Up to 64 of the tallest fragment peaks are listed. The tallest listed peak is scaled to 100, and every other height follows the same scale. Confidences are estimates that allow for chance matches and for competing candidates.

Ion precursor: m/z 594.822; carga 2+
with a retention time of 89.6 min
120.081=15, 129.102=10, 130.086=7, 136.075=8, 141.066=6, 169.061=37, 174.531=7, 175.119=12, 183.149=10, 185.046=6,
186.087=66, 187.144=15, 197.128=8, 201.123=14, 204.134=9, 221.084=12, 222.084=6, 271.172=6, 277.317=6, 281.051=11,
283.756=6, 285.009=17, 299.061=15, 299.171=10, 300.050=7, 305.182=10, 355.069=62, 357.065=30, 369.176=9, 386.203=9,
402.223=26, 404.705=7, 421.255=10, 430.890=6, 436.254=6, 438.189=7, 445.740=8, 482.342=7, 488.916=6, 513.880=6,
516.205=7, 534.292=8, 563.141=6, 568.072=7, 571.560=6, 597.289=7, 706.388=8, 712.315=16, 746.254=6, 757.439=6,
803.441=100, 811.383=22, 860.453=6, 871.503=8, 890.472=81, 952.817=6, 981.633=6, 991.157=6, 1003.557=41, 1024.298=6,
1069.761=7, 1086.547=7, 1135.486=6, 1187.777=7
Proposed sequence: GQISPLGDFVR
Assignment confidence: 0.99
Modified residues: none
Elemental formula: C53H85N15O16
Theoretical neutral mass: 1187.6299 Da
Bonds covered: 6 of 10
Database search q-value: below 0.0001
From protein: Coatomer subunit alpha (CHLRE_13g565850v5, A0A2K3CZA0)
Location: 1218-1228
Order taken from the database: G1-Q2, L6-D8, F9-V10
Annotation: 120.081 (Imm-F), 169.061 (b2-NH3), 175.119 (y1), 186.087 (b2), 201.123 (int(IS)), 299.171 (b3), 369.176 (b4-NH3), 386.203 (b4), 402.223 (y7++), 421.255 (y3), 445.740 (y8++), 706.388 (y6), 803.441 (y7), 890.472 (y8), 1003.557 (y9)
Likely also present: TLKPIFNGVVDEYTGK (3+, m/z 594.32): 204.134 (y2), 305.182 (y3), 597.289 (y5), 712.315 (y6), 811.383 (y7), 871.503 (b8)

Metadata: Taxon: Chlamydomonas reinhardtii. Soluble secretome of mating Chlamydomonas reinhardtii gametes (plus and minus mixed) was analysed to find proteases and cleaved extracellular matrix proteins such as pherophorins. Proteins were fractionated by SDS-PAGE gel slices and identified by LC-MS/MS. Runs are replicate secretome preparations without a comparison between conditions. Sample conditions: material: soluble secretome of mating gametes; extract: SDS-PAGE gel slice, tryptic digest. Protein digestion was performed with trypsin. Spectra from Orbitrap Fusion.